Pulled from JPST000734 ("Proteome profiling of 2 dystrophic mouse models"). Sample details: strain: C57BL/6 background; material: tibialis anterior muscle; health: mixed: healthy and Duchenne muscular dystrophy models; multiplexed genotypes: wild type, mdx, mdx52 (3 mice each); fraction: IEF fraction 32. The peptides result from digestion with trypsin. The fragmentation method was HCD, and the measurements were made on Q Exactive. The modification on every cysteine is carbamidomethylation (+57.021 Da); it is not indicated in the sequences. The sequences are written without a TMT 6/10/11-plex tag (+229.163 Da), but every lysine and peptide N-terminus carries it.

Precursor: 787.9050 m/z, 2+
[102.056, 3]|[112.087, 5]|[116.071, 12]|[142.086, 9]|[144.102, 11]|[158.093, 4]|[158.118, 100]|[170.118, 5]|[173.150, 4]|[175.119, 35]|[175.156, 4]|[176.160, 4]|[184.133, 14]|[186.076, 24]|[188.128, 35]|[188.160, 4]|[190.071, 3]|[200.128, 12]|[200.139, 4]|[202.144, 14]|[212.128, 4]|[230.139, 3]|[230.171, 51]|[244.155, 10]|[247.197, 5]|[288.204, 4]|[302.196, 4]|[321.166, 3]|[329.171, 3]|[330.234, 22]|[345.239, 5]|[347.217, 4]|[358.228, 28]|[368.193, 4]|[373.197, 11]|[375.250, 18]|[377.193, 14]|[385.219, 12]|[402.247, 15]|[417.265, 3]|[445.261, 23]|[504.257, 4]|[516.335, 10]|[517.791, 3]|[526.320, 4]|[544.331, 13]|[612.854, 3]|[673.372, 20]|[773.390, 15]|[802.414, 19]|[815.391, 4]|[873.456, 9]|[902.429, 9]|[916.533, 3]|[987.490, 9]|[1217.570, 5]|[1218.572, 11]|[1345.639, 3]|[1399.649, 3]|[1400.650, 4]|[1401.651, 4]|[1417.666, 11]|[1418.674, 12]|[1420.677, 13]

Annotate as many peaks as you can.
  175.119 y1 +R
  288.204 y2 +L
  402.247 y3 +N
  773.390 y7
  902.429 y8 +E
  1217.570 y11 +SVE
  358.228 b1 +Q
  445.261 b2 +S
  544.331 b3 +V
  673.372 b4 +E
  802.414 b5 +E
  873.456 b6 +A
  987.490 b7 +N
  158.093 y1-NH3
  385.219 y3-NH3
  526.320 b3-H2O
  330.234 a1
  417.265 a2
  516.335 a3
  102.056 E immonium
  112.087 R-NH3 immonium
  230.171 cleaved tag

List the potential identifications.
QSVEEANGENLR [99%]

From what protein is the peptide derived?
Centrosomal protein of 85 kDa (Cep85, Q8BMK0), residues 554 to 565.